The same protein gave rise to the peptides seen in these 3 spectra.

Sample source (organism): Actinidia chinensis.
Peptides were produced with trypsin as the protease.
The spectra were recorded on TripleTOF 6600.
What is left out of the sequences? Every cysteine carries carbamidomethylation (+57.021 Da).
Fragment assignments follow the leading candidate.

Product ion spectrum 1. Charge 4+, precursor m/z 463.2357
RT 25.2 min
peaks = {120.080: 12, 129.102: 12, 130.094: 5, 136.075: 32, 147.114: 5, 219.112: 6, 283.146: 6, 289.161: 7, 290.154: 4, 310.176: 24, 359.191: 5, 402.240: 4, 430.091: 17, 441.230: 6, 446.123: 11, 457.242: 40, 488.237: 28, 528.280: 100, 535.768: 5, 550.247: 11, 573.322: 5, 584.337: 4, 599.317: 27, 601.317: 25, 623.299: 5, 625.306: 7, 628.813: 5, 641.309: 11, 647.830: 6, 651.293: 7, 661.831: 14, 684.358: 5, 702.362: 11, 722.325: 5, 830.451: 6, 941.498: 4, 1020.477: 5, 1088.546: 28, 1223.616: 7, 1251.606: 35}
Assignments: 120.08 = imm(F), 129.10 = y(1)-H2O, 136.08 = imm(Y), 147.11 = y(1), 219.11 = internal-AF, 310.18 = y(2), 359.19 = b(3), 457.24 = y(3), 488.24 = b(4), 528.28 = y(4), 535.77 = b(9)-H2O(2+), 550.25 = internal-KEEY, 573.32 = a(5), 599.32 = y(5), 601.32 = b(5), 625.31 = y(10)(2+), 661.83 = b(11)(2+), 684.36 = b(6)-H2O, 702.36 = b(6), 830.45 = b(7), 941.50 = b(8)-H2O, 1020.48 = y(8), 1088.55 = b(9), 1223.62 = a(10), 1251.61 = b(10)
Peptide matches:
1. KTEEITKEEYAAFYK (confidence 99%)

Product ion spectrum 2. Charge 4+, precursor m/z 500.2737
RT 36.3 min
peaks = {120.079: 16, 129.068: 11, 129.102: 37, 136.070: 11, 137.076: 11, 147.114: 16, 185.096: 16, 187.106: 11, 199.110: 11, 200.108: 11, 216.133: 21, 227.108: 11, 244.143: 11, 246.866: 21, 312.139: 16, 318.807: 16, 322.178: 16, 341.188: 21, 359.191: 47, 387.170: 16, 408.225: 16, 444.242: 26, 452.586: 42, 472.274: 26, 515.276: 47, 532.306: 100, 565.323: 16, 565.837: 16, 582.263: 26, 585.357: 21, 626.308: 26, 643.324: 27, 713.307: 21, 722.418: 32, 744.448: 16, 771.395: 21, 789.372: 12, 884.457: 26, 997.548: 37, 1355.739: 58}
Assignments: 120.08 = imm(F), 129.10 = y(1)-H2O, 147.11 = y(1), 199.11 = b(2)-NH3, 216.13 = b(2), 322.18 = b(6)(2+), 341.19 = y(3)-H2O, 359.19 = y(3), 408.23 = internal-FFI, 444.24 = b(4), 452.59 = y(11)(3+), 472.27 = y(4), 515.28 = b(5), 565.32 = y(9)(2+), 585.36 = y(5), 626.31 = b(6)-NH3, 722.42 = y(6), 1355.74 = y(11)
Peptide matches:
1. SKLDAQPEFFIHIIPDK (confidence 99%)

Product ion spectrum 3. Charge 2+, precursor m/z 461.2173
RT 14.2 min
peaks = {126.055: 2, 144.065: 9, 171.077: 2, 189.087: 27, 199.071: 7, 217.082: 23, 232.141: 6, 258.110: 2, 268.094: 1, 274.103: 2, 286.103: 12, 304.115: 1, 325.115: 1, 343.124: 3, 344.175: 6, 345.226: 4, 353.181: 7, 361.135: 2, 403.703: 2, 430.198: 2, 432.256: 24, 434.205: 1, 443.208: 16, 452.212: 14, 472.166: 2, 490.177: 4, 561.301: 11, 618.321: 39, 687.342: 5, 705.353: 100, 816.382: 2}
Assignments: 189.09 = a(2), 199.07 = b(2)-H2O, 217.08 = b(2), 232.14 = y(2), 274.10 = internal-SGE, 286.10 = b(3)-H2O, 304.12 = b(3), 343.12 = b(4)-H2O, 344.18 = y(7)-H2O(2+), 345.23 = y(3), 353.18 = y(7)(2+), 361.14 = b(4), 403.70 = y(8)(2+), 432.26 = y(4), 452.21 = precursor-H2O(2+), 472.17 = b(5)-H2O, 490.18 = b(5), 561.30 = y(5), 618.32 = y(6), 687.34 = y(7)-H2O, 705.35 = y(7)
Peptide matches:
1. DTSGESLGR (confidence 99%)

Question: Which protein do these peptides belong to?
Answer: Heat shock protein like (CEY00_Acc19297, A0A2R6QD26).

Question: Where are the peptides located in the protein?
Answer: SKLDAQPEFFIHIIPDK (55-71), DTSGESLGR (162-170), KTEEITKEEYAAFYK (271-285).

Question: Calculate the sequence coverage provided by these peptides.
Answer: 11% of the sequence (41 out of 357 residues).